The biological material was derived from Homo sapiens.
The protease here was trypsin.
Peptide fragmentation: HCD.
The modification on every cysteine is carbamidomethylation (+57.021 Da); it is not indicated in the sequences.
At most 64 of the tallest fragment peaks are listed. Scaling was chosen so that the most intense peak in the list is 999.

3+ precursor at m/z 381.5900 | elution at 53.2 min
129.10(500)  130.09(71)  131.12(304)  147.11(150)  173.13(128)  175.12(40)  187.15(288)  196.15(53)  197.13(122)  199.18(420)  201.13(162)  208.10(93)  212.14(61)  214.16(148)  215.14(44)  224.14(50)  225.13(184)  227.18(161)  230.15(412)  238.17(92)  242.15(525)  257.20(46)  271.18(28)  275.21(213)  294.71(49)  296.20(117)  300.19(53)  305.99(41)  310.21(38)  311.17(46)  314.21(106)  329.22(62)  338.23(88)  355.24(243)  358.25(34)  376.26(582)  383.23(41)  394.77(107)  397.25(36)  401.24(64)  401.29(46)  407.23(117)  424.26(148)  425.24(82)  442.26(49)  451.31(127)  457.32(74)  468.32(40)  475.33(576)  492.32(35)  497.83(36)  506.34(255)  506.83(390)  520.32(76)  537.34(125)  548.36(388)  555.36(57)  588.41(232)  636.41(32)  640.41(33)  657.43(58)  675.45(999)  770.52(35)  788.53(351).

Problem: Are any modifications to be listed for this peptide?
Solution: No reportable modification.

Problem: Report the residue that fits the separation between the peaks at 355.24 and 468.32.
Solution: The gap equals 113.08 and corresponds to leucine or isoleucine (L/I), which has a residue mass of 113.08.

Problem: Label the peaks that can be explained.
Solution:
y1 +K 147.11
y2 +K 275.21
y3 +T 376.26
y4 +V 475.33
y4 2+ 238.17
y5 +L 588.41
y5 2+ 294.71
y6 +S 675.45
y6 2+ 338.23
y7 +L 788.53
y7 2+ 394.77
y8 2+ +L 451.31
b2 +LQ 242.15
b3 +L 355.24
b4 +L 468.32
b5 +S 555.36
y1-H2O 129.10
y1-NH3 130.09
y2-H2O 257.20
y3-H2O 358.25
y4-H2O 457.32
y6-H2O 657.43
y6-H2O 2+ 329.22
y7-H2O 770.52
y9-H2O 2+ 506.34
y9-NH3 2+ 506.83
b2-H2O 224.14
b2-NH3 225.13
b5-H2O 537.34
a2 214.16
internal LS-CO 173.13
internal LL-CO 199.18
internal LS 201.13
internal TK-H2O 212.14
internal LL 227.18
internal TK 230.15
internal LLS-H2O 296.20
internal SLV 300.19
internal LLS 314.21
internal SLVT 401.24

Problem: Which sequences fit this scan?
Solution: LQLLSLVTKK
Certainty: confident

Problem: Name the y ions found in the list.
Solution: y1, y2, y3, y4, y5, y6, y7 and y8.

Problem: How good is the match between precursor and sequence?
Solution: Since the calculated m/z is 381.5884, the error works out to +4.1 ppm.

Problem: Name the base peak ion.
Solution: The m/z 675.45 peak is y6, meaning the last 6 residues (SLVTKK), charge 1+.